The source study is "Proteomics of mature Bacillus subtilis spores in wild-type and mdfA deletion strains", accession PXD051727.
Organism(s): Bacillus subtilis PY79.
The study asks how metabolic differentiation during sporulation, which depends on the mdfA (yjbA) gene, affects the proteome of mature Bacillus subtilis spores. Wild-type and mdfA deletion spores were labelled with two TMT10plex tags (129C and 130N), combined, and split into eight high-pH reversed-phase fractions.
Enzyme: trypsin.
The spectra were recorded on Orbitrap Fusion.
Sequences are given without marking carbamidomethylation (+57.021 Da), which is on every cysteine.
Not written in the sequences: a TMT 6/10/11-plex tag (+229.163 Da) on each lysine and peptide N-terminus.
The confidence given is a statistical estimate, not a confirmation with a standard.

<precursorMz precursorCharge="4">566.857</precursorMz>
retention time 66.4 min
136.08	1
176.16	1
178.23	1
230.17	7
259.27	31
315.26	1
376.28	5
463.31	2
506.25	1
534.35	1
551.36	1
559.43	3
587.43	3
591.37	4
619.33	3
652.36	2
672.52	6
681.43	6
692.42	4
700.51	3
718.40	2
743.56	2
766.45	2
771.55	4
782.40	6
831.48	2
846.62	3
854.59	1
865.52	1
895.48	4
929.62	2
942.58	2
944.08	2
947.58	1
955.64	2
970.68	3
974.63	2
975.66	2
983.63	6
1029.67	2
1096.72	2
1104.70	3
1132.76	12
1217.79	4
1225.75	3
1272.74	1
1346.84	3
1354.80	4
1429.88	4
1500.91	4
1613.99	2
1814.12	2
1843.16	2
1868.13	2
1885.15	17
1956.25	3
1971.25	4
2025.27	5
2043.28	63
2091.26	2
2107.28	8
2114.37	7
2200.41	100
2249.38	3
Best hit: KIAM[+15.9949]EIEELKK
How sure: 90%
Mods: oxidation on M4 | Elemental formula: C91[13C]16H186N18[15N]4O27S | Monoisotopic mass: 2263.3997 Da | Intensity explained: 17% | Backbone bonds with an ion: 10 of 10 | Protein: Septum site-determining protein DivIVA (divIVA, P71021) | Protein positions: 113-123 | Organism: Bacillus subtilis | Observed mass: 2263.399 Da
Assigned peaks:
376.28: y1
846.62: y3
975.66: y4
1104.70: y5
1217.79: y6
1346.84: y7
587.43: b1
700.51: b2
771.55: b3
766.45: b9++
1500.91: y9-CH4SO
1613.99: y10-CH4SO
854.59: b4-CH4SO
983.63: b5-CH4SO
1096.72: b6-CH4SO
1272.74: b7-NH3
1354.80: b8-CH4SO
559.43: a1
672.52: a2
743.56: a3
230.17: whole tag
Probable second peptide in the scan: M[+15.9949]ELYIITGASK, charge 3, m/z 567.33; its peaks: y2 463.31, b2 506.25, y3 534.35, y4 591.37, b3 619.33, y5 692.42, b4 782.40, b5 895.48